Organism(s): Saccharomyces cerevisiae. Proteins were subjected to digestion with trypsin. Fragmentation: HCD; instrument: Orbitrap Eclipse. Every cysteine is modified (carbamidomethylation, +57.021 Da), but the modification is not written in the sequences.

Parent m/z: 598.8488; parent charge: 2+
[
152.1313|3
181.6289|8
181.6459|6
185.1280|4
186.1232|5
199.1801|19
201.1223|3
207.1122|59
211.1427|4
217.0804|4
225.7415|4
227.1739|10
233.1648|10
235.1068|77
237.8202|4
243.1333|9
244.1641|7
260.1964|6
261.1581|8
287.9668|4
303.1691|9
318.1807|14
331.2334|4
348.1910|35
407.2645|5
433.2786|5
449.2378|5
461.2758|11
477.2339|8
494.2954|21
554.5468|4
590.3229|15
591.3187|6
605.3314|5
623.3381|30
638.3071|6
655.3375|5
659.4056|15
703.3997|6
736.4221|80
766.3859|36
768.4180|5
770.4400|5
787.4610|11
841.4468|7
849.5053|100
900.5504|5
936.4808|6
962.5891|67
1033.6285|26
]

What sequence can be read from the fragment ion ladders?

The uncharged mass of the precursor at m/z 598.8488 (2+) is 1195.683 Da.

y ions, from the C-terminus, starting at water plus a proton (19.018):
y2 260.1964: +241.1786 = a gap consistent with K + L/I
y3 407.2645: +147.0681 = F
y4 494.2954: +87.0309 = S
y5 623.3381: +129.0427 = E
y6 736.4221: +113.0840 = L/I
y7 849.5053: +113.0832 = L/I
y8 962.5891: +113.0838 = L/I
y9 1033.6285: +71.0394 = A
From the last y ion up to MH+: 163.06 = Y

The b ladder begins at 1.007 (a proton) and is read from the N-terminus:
b2 235.1068: +234.0995 = a gap consistent with A + Y, or F + S, or H + P
b3 348.1910: +113.0842 = L/I
b4 461.2758: +113.0848 = L/I
b6 703.3997: +242.1239 = a gap consistent with E + L/I, or K + N

These singly charged ions give only part of the sequence: YALLLESF(241.1786 Da). Any L could be I.

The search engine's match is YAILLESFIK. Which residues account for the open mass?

241.1786 = IK (calculated 241.179)
Peptide mass: 1195.685 Da (calculated).

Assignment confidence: secure, 99%
Fragment ions:
849.5053 y7
736.4221 y6
235.1068 b2
962.5891 y8
207.1122 a2
348.1910 b3
623.3381 y5
1033.6285 y9
494.2954 y4
199.1801 internal IL-CO
461.2758 b4
227.1739 internal IL
233.1648 internal FI-CO
243.1333 internal LE
303.1691 y5-H2O(2+)
261.1581 internal FI
477.2339 internal LESF
703.3997 b6
260.1964 y2
605.3314 y5-H2O
433.2786 a4
407.2645 y3
185.1280 internal AI
217.0804 internal ES